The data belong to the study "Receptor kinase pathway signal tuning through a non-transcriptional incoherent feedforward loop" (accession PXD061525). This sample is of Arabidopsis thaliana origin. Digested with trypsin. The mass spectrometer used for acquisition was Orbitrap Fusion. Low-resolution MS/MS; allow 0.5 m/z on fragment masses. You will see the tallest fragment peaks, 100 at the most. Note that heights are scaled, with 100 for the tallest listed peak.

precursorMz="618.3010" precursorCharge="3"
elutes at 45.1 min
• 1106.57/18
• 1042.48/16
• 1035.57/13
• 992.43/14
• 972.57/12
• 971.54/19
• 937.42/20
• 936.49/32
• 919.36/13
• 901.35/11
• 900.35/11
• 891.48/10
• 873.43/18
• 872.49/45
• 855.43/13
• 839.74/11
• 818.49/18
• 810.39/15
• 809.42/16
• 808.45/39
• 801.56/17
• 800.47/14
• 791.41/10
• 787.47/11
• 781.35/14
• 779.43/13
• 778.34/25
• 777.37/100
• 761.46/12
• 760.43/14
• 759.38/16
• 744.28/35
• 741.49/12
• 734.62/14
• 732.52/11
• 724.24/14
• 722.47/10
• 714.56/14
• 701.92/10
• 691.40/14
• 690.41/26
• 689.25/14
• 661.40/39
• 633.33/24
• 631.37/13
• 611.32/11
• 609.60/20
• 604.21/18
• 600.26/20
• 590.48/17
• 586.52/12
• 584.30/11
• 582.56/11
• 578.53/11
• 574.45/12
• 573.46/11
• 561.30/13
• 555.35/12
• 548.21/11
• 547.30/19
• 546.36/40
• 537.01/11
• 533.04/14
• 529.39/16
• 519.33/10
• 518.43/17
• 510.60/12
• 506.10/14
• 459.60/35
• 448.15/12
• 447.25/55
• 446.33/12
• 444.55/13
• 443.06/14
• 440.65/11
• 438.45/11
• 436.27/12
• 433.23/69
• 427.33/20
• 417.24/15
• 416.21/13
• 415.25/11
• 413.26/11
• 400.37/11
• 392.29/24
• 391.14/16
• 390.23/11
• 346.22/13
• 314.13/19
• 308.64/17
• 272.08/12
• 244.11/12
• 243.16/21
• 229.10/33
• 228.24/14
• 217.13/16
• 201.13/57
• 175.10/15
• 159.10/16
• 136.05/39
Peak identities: [(136.05, "imm(Y)"), (175.10, "y1"), (201.13, "a2"), (229.10, "b2"), (346.22, "y3"), (392.29, "b3"), (415.25, "y4-H2O"), (416.21, "y4-NH3"), (433.23, "y4"), (459.60, "b8(2+)"), (518.43, "y9(2+)"), (546.36, "y5"), (547.30, "y5 M+1"), (661.40, "y6"), (791.41, "y7-NH3"), (800.47, "b7-H2O"), (808.45, "y7"), (809.42, "y7 M+1"), (818.49, "b7"), (936.49, "y8"), (937.42, "y8 M+1"), (1035.57, "y9"), (1106.57, "y10")]
Top hit: DLYINQAVQM[+15.9949]DISGNR, probability 0.99
Modifications: oxidation on M10
Molecular formula: C77H125N23O28S
Calculated mass: 1851.8785 Da
Bonds covered: 11 of 15
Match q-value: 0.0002
Neutral mass: 1851.881 Da